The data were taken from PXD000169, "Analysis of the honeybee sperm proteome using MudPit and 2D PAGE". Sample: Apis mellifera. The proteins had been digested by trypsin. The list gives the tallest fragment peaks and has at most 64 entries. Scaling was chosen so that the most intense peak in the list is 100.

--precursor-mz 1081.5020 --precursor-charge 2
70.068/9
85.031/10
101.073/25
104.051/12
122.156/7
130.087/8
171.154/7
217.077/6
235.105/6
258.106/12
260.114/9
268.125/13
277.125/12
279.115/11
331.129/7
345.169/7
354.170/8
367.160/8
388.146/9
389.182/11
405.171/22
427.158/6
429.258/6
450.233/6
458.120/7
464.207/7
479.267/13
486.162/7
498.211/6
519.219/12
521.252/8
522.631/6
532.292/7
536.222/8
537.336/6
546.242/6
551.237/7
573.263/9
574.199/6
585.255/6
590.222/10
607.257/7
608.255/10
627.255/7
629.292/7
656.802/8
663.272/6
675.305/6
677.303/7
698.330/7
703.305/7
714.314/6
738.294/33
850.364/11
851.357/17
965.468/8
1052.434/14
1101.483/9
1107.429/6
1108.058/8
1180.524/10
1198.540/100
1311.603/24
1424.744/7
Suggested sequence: AMQEFMILPTGASSFSDAMK
Estimated confidence: high
Modifications: none; Mass error: +0.0 ppm; Share of listed intensity explained: 47%; Backbone bonds with an ion: 8 of 19; Protein: Enolase (LOC552678, A0A7M7SRI2); Position in protein: 165-184; Taxon: Apis mellifera; Neutral mass: 2160.989 Da; Order taken from the database: A1-F5, T10-S14, D17-K20
Ions assigned:
- immonium P, 70.068
- immonium Q, 101.073
- immonium M, 104.051
- y1-NH3, 130.087
- internal QEF, 405.171
- y4, 464.207
- internal MQEF, 536.222
- y5, 551.237
- b5-NH3, 590.222
- b5, 607.257
- y6, 698.330
- b6, 738.294
- b7, 851.357
- y11, 1101.483
- y12-H2O, 1180.524
- y12, 1198.540
- y13, 1311.603
- y14, 1424.744